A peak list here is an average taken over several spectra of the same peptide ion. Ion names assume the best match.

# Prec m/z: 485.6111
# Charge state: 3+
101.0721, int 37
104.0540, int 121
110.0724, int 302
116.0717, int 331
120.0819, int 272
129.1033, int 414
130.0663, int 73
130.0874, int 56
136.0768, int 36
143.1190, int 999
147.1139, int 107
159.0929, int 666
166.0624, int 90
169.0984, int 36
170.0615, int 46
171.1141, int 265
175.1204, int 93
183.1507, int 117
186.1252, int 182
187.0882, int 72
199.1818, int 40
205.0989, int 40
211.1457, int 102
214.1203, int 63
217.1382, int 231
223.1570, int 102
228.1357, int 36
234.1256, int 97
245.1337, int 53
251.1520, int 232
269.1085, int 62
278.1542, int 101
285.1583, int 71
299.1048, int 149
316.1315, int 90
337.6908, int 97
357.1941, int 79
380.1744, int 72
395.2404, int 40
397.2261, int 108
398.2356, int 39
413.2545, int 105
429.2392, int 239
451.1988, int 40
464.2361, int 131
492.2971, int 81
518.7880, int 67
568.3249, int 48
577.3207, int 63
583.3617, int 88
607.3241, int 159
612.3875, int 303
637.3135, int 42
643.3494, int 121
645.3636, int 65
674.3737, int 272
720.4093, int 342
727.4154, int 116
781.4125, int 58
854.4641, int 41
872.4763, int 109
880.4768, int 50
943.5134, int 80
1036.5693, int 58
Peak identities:
| m/z | ion |
|---|---|
| 143.12 | a2+ |
| 159.09 | W immonium |
| 129.10 | y1-H2O+ |
| 674.37 | y5+ |
| 171.11 | b2+ |
| 464.24 | y3+ |
| 104.05 | M immonium |
| 872.48 | y7+ |
| 397.23 | internal PLW |
| 147.11 | y1+ |
| 413.25 | internal NVKA |
| 278.15 | y2+ |
| 337.69 | y5++ |
| 583.36 | b6+ |
| 943.51 | y8+ |
| 285.16 | b3+ |
| 577.32 | y4+ |
| 130.09 | y1-NH3+ |
| 854.46 | y7-H2O+ |
| 398.24 | internal PLW 13C |
Call: GINVKAPTPLWMK 0.99
Calculated monoisotopic mass: 1453.8115 Da
Explained intensity: 44%
Protein: Phenylalanine--tRNA ligase beta subunit (pheT, P07395)
Protein positions: 223-235
Taxon: Escherichia coli

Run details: Species sampled: Escherichia coli. Fragmentation type: HCD.